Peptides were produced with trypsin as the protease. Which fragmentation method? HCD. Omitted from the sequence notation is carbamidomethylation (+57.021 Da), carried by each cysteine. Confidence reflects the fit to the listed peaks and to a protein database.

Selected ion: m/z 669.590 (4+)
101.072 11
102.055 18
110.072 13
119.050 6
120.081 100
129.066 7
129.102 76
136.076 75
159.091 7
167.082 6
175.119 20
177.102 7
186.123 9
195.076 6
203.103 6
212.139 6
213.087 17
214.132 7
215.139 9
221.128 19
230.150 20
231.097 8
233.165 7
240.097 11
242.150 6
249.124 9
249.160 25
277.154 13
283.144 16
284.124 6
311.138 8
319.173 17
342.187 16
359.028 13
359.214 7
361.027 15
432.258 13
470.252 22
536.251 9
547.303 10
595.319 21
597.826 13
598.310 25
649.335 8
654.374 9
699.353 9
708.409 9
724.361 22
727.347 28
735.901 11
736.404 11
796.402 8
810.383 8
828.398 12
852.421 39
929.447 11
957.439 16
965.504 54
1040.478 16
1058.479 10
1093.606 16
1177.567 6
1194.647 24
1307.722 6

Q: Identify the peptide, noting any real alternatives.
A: RGQQQETETFYLTKLQEYLSGR
Reliability: confident, 99%
Could also be: none close

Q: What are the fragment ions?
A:
imm(Q) 101.072
imm(E) 102.055
imm(F) 120.081
imm(Y) 136.076
y1 175.119
int(ET-CO) 203.103
int(TK-H2O) 212.139
int(ET-H2O) 213.087
b2 214.132
int(LT) 215.139
int(TF-CO) 221.128
int(TK) 230.150
int(ET) 231.097
int(LQ) 242.150
int(TF) 249.124
int(YL-CO) 249.160
int(YL) 277.154
int(FY-CO) 283.144
int(FY) 311.138
y3 319.173
b3 342.187
y4 432.258
b4 470.252
y9(2+) 547.303
y5 595.319
y10(2+) 597.826
b5 598.310
y11(2+) 654.374
a6 699.353
y6 724.361
b6 727.347
y12(2+) 735.901
y12(2+) isotope 736.404
b7-H2O 810.383
b7 828.398
y7 852.421
a8 929.447
b8 957.439
y8 965.504
b9-H2O 1040.478
b9 1058.479
y9 1093.606
y10 1194.647
y11 1307.722

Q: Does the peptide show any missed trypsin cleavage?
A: 2 missed, following R1 and K14.